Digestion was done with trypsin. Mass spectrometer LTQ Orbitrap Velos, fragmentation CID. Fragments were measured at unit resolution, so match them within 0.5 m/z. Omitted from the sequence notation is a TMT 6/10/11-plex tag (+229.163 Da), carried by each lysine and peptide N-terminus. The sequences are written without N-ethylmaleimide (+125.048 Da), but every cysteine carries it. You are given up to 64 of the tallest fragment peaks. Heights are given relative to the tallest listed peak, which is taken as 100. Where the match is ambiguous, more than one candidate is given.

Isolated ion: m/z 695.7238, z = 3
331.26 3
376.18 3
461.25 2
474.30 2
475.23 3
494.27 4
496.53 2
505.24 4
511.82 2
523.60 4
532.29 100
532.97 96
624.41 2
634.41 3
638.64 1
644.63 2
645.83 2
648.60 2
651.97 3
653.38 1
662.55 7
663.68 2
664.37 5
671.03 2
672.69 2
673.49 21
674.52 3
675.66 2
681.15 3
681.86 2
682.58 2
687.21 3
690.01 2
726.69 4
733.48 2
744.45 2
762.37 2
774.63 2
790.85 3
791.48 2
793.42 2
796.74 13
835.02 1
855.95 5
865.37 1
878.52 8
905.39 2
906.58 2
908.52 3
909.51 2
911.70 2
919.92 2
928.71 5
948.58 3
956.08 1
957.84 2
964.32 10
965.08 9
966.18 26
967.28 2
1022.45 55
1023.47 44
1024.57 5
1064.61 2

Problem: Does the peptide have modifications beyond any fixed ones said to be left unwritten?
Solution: Nope.

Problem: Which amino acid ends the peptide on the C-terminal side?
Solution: K = lysine.

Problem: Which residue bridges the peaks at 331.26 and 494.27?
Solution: Subtraction gives 163.01, which matches the residue mass of tyrosine (Y) (163.06).

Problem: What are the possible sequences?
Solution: TYPKDPYQEEK 99%

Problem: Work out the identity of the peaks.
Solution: y(1) 376.18, y(2) 505.24, y(3) 634.41, y(4) 762.37, y(6) 1022.45, y(9)++ 796.74, b(1) 331.26, b(2) 494.27, b(4) 948.58, b(5)++ 532.29, b(7)++ 662.55, b(9)++ 790.85, y(6) iso1 1023.47